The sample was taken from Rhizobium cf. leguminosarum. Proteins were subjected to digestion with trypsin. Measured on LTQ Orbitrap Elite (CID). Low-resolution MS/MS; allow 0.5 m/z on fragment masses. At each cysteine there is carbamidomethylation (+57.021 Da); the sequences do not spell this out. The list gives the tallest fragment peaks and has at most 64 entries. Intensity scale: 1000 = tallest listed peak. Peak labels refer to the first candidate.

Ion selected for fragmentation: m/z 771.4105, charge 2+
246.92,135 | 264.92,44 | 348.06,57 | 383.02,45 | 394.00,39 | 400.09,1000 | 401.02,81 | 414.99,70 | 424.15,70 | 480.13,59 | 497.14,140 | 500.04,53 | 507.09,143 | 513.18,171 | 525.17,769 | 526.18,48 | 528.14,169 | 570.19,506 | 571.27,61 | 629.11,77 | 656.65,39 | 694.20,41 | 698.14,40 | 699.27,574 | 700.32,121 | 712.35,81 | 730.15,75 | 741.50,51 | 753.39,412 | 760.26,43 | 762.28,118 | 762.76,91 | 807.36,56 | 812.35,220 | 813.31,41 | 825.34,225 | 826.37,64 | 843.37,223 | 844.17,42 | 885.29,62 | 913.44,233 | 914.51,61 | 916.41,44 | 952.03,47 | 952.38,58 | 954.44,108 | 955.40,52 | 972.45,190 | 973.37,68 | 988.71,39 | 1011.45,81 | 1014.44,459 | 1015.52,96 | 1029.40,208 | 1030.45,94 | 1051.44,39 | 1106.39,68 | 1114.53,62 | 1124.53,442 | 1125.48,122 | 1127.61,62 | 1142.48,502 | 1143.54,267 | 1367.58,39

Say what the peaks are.
y3 +PQR (400.09); y4 +L (513.18); y5 +G (570.19); y6 +E (699.27); y7 +I (812.35); y8 +T (913.44); y9 +T (1014.44); y10 +I (1127.61); b4 (414.99); b5 +I (528.14); b6 +T (629.11); b7 +T (730.15); b8 +I (843.37); b9 +E (972.45); b10 +G (1029.40); b11 +L (1142.48); b13 +PQ (1367.58); y3-NH3 (383.02); b7-H2O (712.35); b8-H2O (825.34); b9-H2O (954.44); b10-H2O (1011.45); b11-H2O (1124.53); a11 (1114.53); p-H2O^2+ (762.28); y3 isotope (401.02); y5 isotope (571.27); y6 isotope (700.32); y7 isotope (813.31); y8 isotope (914.51); b9 isotope (973.37); y9 isotope (1015.52); b10 isotope (1030.45); b11-H2O isotope (1125.48); b11 isotope (1143.54)

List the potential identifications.
ADIDITTIEGLPQR (confidence 99%)